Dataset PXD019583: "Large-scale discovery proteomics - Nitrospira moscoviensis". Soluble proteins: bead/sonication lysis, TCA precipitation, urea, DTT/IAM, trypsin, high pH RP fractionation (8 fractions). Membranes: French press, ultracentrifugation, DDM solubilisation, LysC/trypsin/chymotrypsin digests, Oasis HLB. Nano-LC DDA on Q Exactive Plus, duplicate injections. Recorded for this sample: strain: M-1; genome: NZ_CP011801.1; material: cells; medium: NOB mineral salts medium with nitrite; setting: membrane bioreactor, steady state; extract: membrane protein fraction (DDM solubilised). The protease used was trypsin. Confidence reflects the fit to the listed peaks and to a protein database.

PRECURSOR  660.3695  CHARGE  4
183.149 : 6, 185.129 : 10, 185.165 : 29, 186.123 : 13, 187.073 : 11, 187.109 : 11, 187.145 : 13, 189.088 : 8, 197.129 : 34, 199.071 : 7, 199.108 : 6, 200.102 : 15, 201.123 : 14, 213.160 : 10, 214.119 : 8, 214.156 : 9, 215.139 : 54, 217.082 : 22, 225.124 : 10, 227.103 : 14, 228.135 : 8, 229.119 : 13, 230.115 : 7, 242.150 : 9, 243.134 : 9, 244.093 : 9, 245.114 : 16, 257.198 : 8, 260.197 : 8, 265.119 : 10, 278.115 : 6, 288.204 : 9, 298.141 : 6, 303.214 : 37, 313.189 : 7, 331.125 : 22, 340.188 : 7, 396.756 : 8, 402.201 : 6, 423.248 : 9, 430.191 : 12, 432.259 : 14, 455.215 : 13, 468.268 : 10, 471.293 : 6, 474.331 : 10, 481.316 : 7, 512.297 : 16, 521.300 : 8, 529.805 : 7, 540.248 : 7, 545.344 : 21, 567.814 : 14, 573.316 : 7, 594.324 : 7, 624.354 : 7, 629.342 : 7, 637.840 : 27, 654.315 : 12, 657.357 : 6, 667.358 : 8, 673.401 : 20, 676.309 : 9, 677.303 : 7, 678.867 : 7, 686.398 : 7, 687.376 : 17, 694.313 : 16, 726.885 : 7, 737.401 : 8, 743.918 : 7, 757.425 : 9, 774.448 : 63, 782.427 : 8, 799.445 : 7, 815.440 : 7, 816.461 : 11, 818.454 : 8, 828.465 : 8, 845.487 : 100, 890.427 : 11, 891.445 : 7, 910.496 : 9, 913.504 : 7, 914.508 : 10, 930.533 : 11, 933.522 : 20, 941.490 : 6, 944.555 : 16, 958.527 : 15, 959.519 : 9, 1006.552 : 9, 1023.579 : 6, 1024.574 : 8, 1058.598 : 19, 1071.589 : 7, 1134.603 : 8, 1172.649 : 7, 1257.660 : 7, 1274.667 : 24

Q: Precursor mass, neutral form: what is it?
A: First m/z − 1.00728, then × 4: 2637.449 Da.

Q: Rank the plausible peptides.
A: EIKKPELDAQLVSENVATQLEKR (0.99)

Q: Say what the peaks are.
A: internal LV-CO (185.165) | internal NV-CO (186.123) | internal DA (187.073) | internal VS (187.109) | internal SE-CO (189.088) | internal SE-H2O (199.071) | internal PE-CO (199.108) | internal AQ (200.102) | internal LD-CO (201.123) | internal LV (213.160) | internal NV (214.119) | internal QL-CO (214.156) | a2 (215.139) | internal SE (217.082) | b2-H2O (225.124) | internal PE (227.103) | internal LD (229.119) | internal TQ (230.115) | internal QL (242.150) | b2 (243.134) | internal EN (244.093) | internal KK (257.198) | y2 (303.214) | internal AQL (313.189) | internal SEN (331.125) | internal PEL (340.188) | y7 2+ (423.248) | internal VSEN (430.191) | y3 (432.259) | internal PELD (455.215) | b8-H2O 2+ (468.268) | b4-H2O (481.316) | y9 2+ (529.805) | y4 (545.344) | b10-H2O 2+ (567.814) | y10 2+ (594.324) | b11-H2O 2+ (624.354) | y11 2+ (637.840) | internal PELDAQ (654.315) | y5 (673.401) | y12-NH3 2+ (678.867) | y12 2+ (687.376) | y13 2+ (743.918) | y6-NH3 (757.425) | y6 (774.448) | y21 3+ (799.445) | y7-NH3 (828.465) | y7 (845.487) | y8 (944.555) | b9-H2O (1006.552) | b9 (1024.574) | y9 (1058.598) | y11 (1274.667)

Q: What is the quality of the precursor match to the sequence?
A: Theoretical m/z = 660.3657, thus error = +5.7 ppm.

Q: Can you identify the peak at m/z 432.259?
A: mz=432.259; ion=y3; description=the last 3 residues (EKR), charge 1+

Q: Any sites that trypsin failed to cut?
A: It contains 2, located after K3 and K22.

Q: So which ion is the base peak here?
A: The signal at m/z 845.487 is annotated y7: the last 7 residues (ATQLEKR), charge 1+.